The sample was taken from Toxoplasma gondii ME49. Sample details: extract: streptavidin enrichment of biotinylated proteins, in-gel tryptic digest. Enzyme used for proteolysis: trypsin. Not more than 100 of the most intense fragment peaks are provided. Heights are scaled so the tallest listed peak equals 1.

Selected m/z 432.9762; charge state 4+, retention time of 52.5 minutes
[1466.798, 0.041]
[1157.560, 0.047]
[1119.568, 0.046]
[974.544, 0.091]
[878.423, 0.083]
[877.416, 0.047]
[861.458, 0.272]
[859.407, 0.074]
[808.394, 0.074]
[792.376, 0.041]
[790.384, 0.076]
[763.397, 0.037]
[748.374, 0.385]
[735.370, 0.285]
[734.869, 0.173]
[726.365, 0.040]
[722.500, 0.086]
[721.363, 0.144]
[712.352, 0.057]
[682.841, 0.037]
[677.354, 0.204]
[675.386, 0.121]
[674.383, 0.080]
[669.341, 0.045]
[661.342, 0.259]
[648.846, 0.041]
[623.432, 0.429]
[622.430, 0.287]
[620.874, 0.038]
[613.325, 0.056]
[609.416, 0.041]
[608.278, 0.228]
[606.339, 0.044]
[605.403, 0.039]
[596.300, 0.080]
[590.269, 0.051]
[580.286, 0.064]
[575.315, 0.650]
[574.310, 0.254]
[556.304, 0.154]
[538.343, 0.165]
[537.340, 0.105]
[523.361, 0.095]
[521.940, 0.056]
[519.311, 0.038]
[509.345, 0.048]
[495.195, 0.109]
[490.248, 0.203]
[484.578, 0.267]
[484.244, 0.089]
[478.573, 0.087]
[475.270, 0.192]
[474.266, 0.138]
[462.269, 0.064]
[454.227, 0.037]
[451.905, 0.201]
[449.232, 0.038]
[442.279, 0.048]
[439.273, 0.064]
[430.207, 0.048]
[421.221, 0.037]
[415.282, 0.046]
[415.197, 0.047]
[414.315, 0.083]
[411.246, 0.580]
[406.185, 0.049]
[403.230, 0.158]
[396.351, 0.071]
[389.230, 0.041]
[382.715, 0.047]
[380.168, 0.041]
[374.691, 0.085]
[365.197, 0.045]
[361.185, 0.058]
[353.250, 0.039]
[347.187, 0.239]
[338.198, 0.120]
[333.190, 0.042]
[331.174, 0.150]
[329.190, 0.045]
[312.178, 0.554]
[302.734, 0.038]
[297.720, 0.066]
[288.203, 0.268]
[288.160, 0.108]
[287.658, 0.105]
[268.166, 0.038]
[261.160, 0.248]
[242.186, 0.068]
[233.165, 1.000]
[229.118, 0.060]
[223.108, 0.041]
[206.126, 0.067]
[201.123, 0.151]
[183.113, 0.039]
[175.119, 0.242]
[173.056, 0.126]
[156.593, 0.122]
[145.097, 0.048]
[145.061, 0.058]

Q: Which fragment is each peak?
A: 233.165 is a2; 411.246 is y3; 312.178 is y2; 748.374 is y6; 735.370 is y13^2 isotope; 861.458 is y7; 661.342 is y5; 574.310 is y4; 261.160 is b2; 175.119 is y1; 677.354 is y12^2; 490.248 is y13^3; 451.905 is y12^3; 734.869 is y13^2; 556.304 is y9^2; 201.123 is internal LS; 331.174 is y5^2; 173.056 is internal DG; 156.593 is y2^2; 287.658 is y4^2; 974.544 is y8; 374.691 is y6^2; 206.126 is y3^2; 229.118 is internal LD; 145.061 is internal DG-CO; 613.325 is y10^2; 415.197 is b4-H2O; 648.846 is y11^2; 380.168 is internal GANH; 183.113 is internal LS-H2O

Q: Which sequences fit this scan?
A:
1. FLDGANHLLSSYVHR (prob. 99%)